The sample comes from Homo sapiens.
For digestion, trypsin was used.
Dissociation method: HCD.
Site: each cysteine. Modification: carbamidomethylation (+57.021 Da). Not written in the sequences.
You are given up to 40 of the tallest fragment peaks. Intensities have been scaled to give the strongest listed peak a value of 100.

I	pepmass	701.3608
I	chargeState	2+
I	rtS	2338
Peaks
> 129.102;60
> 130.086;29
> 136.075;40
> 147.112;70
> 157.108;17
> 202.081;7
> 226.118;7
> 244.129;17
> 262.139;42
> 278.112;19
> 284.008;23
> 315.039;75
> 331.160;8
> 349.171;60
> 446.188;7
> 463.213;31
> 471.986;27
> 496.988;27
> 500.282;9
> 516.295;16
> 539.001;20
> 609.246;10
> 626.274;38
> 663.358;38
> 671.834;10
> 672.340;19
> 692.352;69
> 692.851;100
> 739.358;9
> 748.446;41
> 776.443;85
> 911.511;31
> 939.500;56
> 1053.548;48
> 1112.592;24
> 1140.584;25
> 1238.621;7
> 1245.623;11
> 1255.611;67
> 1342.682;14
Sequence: RPYVFIYNSDK
How sure: confident, 99%
Alternatives: n/a
PTMs: none
Calculated monoisotopic mass: 1400.7089 Da
Intensity explained: 81%
Residues the ladder does not order: P2-V4
Identified fragments: y1 147.112 | y2 262.139 | y3 349.171 | y4 463.213 | y5 626.274 | y6 739.358 | y10 1245.623 | b4 516.295 | b5 663.358 | b6 776.443 | b7 939.500 | b8 1053.548 | b9 1140.584 | b10 1255.611 | y1-18 129.102 | y1-17 130.086 | y2-18 244.129 | y3-18 331.160 | y4-17 446.188 | y5-17 609.246 | a6 748.446 | a7 911.511 | a9 1112.592 | precursor-18(2+) 692.352 | precursor-17(2+) 692.851 | int(NS) 202.081 | int(YN) 278.112 | Imm-Y 136.075